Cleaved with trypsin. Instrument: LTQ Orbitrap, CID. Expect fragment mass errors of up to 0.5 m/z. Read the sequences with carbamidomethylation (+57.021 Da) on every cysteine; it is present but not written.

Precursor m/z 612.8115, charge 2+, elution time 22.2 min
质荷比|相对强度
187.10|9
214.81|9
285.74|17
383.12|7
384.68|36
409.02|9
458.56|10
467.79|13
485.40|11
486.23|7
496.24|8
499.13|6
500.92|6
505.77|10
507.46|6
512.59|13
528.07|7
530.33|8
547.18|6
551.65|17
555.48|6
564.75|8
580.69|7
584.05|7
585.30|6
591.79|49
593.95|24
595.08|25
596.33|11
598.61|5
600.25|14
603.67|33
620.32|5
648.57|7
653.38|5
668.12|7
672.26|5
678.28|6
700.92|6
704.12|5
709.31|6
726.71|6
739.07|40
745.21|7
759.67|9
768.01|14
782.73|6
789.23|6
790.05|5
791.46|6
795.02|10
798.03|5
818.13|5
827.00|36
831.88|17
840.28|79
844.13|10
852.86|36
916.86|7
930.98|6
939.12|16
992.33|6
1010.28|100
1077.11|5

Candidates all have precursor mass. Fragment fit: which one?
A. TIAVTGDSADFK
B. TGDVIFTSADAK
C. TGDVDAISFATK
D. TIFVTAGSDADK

Option A.

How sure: near certain
Annotated peaks: 409.02 y3 | 739.07 y7 | 840.28 y8 | 939.12 y9 | 1010.28 y10 | 505.77 y10++ | 214.81 b2 | 285.74 b3 | 745.21 b8 | 992.33 y10-H2O | 798.03 b9-H2O | 603.67 p-H2O++